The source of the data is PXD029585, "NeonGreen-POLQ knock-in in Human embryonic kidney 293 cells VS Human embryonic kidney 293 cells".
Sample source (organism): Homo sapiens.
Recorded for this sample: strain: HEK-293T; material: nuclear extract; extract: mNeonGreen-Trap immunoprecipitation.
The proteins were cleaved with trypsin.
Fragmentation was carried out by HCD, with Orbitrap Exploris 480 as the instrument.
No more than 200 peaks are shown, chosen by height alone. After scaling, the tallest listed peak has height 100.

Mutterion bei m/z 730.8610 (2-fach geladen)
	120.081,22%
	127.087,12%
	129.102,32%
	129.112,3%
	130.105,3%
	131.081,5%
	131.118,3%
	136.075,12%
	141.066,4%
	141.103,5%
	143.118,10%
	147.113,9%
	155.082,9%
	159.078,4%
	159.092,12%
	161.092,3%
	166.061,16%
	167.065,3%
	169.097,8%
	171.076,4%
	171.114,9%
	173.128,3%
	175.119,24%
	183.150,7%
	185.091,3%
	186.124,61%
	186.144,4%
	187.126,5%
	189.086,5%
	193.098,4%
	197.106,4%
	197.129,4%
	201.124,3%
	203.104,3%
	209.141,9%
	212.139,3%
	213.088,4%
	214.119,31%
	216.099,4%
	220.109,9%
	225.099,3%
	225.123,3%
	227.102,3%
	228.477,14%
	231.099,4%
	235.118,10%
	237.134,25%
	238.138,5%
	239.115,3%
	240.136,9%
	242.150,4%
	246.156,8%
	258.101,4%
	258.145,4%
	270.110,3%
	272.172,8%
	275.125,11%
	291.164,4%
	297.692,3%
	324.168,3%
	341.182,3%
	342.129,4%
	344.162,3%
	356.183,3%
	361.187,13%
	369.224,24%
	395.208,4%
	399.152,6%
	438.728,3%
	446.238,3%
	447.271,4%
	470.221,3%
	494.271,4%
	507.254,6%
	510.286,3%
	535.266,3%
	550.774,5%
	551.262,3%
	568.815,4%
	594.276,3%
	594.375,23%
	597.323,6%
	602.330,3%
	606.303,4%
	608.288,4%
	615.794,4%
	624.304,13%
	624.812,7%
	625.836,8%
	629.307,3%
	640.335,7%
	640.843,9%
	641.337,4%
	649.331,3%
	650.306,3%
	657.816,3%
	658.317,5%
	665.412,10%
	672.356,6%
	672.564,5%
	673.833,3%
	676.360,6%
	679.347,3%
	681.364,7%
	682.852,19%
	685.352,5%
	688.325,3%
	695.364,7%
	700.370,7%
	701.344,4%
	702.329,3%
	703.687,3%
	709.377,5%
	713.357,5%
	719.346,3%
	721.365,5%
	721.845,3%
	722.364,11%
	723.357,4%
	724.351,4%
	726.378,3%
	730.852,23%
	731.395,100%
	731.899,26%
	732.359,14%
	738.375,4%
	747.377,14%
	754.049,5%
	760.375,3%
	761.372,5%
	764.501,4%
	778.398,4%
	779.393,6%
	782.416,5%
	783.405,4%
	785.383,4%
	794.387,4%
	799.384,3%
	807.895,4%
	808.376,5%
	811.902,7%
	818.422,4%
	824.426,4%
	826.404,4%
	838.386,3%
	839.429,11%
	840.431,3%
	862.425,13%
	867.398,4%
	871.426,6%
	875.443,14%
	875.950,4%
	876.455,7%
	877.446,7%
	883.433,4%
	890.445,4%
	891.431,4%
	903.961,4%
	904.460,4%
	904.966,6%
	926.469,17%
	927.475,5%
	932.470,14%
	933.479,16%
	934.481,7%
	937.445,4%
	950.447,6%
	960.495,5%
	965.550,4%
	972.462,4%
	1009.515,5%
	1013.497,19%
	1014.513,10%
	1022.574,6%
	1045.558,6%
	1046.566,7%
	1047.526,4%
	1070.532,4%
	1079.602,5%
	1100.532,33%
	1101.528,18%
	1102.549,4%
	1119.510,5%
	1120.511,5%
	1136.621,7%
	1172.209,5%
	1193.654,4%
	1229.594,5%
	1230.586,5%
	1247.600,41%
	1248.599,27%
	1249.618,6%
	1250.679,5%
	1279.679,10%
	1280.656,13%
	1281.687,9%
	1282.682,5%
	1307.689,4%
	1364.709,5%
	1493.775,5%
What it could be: {"NVFSSSGTSFSGRK": "99%"}
Modifications: none
Precursor mass error: +1.3 ppm
Source protein: Nuclear pore complex protein Nup153 (NUP153, P49790)
Protein positions: 1453-1466
Precursor neutral mass: 1459.707 Da
Peak assignments:
  147.113 y(1)
  447.271 y(4)
  681.364 y(6)
  782.416 y(7)
  839.429 y(8)
  926.469 y(9)
  1013.497 y(10)
  507.254 y(10)++
  1100.532 y(11)
  550.774 y(11)++
  1247.600 y(12)
  624.304 y(12)++
  673.833 y(13)++
  214.119 b(2)
  361.187 b(3)
  129.102 y(1)-H2O
  1229.594 y(12)-H2O
  615.794 y(12)-NH3++
  344.162 b(3)-NH3
  186.124 a(2)
  120.081 imm(F)
  129.112 imm(R)
  130.105 y(1)-H2O M+1
  187.126 a(2) M+1
  840.431 y(8) M+1
  927.475 y(9) M+1
  1101.528 y(11) M+1
  1248.599 y(12) M+1
Likely interfering peptide: VHSAVWNGNHGATNQGPLGPDEKPHLGPGPSHQPR/5 at m/z 729.96, with y(1) 175.119, b(2) 237.134, y(2) 272.172, b(3) 324.168, b(5) 494.271, y(7) 778.398, y(8) 875.443, y(9) 932.470, y(10) 1045.558